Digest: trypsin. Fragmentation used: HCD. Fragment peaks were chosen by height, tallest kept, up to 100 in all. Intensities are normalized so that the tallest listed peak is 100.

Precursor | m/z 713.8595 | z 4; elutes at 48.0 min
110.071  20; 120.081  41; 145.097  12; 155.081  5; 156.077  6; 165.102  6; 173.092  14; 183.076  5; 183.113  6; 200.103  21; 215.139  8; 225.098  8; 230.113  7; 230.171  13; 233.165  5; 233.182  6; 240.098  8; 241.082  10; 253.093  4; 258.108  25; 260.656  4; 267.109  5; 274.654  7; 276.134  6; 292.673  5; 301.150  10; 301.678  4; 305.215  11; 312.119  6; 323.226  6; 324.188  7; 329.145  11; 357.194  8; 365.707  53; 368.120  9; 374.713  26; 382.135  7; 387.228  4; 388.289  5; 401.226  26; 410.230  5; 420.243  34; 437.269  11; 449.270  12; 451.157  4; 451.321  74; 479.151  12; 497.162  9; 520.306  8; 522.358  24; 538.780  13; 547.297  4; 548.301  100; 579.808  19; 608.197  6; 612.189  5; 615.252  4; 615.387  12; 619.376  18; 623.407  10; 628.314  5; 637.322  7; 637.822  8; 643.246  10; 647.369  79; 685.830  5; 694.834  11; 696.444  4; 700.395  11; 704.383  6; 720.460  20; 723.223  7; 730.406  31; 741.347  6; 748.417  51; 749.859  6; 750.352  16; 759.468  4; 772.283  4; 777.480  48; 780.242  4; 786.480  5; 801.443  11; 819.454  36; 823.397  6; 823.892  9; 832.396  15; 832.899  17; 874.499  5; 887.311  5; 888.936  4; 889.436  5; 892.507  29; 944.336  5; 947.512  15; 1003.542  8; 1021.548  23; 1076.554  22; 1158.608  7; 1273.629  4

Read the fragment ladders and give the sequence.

Taking the precursor at m/z 713.8595 with its charge of 4+, we get a neutral mass of 2851.409 Da.

y ladder from the C-terminus, baseline water + proton = 19.018:
y1 451.321: +432.303 = K(+304.21)
y2 522.358: +71.037 = A
y3 623.407: +101.049 = T
y4 720.460: +97.053 = P
y5 777.480: +57.020 = G
y6 892.507: +115.027 = D
y7 1021.548: +129.041 = E
y8 1158.608: +137.060 = H
y9 1273.629: +115.021 = a gap consistent with D
Delta mass, final y ion to intact peptide (MH+): 1578.79 = residues not identified by this step

Series: b; read from: N-terminus; start: a proton (1.007):
b1 420.243: +419.236 = D with the terminal +304.21
b2 548.301: +128.058 = Q
b3 647.369: +99.068 = V
b4 748.417: +101.048 = T
b5 819.454: +71.037 = A
b6 947.512: +128.058 = Q
b7 1076.554: +129.042 = E

From b 1076.554, y 1273.629 and the neutral mass: 503.24 = residues not identified by this step

What the steps support is (tmtpro)-DQVTAQE<gap 503.24><gap 115.021>HEDGPTAK(tmtpro); they leave the rest open.

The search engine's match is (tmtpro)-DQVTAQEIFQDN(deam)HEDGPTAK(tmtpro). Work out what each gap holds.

503.24 = IFQD (calculated 503.238)
115.021 = N(deam) (calculated 115.027)
Whole peptide: calculated 2851.412 Da, measured 2851.409.

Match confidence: 0.98
Peak labels:
y1 451.321
y2 522.358
y3 623.407
y4 720.460
y5 777.480
y6 892.507
y7 1021.548
y8 1158.608
y8++ 579.808
y9 1273.629
y9++ 637.322
y10++ 694.834
y12++ 832.396
y13++ 888.936
b1 420.243
b2 548.301
b3 647.369
b4 748.417
b5 819.454
b6 947.512
b7 1076.554
y5-H2O 759.468
y6-H2O 874.499
y7-H2O 1003.542
y9-H2O++ 628.314
y10-H2O++ 685.830
y11-H2O++ 749.859
y11-NH3++ 750.352
y12-H2O++ 823.397
y12-NH3++ 823.892
b4-H2O 730.406
b5-H2O 801.443
a2 520.306
a3 619.376
int. TA-CO 145.097
int. GP 155.081
int. TA 173.092
int. AQ 200.103
int. N(deam)H-CO 225.098
int. QE-CO 230.113
int. QE-H2O 240.098
int. N(deam)H 253.093
int. QE 258.108
int. HE 267.109
int. FQ 276.134
int. TAQ 301.150
int. AQE 329.145
int. DN(deam)H 368.120
int. N(deam)HE 382.135
int. DN(deam)HE 497.162
imm. H 110.071
imm. F 120.081
cleaved tag 305.215
y9++ isotope 637.822
y12++ isotope 832.899
y13++ isotope 889.436